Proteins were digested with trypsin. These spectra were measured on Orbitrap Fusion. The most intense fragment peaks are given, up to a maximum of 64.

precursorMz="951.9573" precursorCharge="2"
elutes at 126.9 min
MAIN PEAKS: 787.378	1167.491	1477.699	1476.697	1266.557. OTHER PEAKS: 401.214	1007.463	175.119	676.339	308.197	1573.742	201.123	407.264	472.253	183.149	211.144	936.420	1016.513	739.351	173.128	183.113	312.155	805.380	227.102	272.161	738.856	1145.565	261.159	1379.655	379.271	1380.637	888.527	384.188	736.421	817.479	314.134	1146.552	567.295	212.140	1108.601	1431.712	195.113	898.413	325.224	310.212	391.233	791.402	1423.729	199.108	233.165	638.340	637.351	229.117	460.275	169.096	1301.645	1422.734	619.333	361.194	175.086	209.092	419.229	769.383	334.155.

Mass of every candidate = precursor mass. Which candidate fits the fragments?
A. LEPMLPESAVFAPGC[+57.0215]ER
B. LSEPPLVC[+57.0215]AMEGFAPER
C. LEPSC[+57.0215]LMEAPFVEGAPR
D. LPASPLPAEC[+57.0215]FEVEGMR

B, i.e. LSEPPLVC[+57.0215]AMEGFAPER. b and y ion matches: 1 for A, 17 for B, 4 for C and 2 for D.

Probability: 99%
Matched peaks: 787.378 y14++; 1167.491 y10; 1477.699 y13 isotope; 1476.697 y13; 1266.557 y11; 401.214 y3; 1007.463 y9; 175.119 y1; 676.339 y6; 308.197 internal PPL; 1573.742 y14; 201.123 b2; 407.264 internal PPLV; 472.253 y4; 183.149 internal PL-CO; 211.144 internal PL; 936.420 y8; 739.351 y13++ isotope; 173.128 a2; 183.113 b2-H2O; 312.155 b3-H2O; 805.380 y7; 227.102 internal EP; 738.856 y13++; 1379.655 y12; 384.188 y3-NH3; 736.421 b7; 314.134 internal SEP; 567.295 internal PPLVC[+57.0215]; 195.113 internal PP; 310.212 internal PLV; 199.108 internal EP-CO; 637.351 b6; 169.096 internal AP; 209.092 internal EP-H2O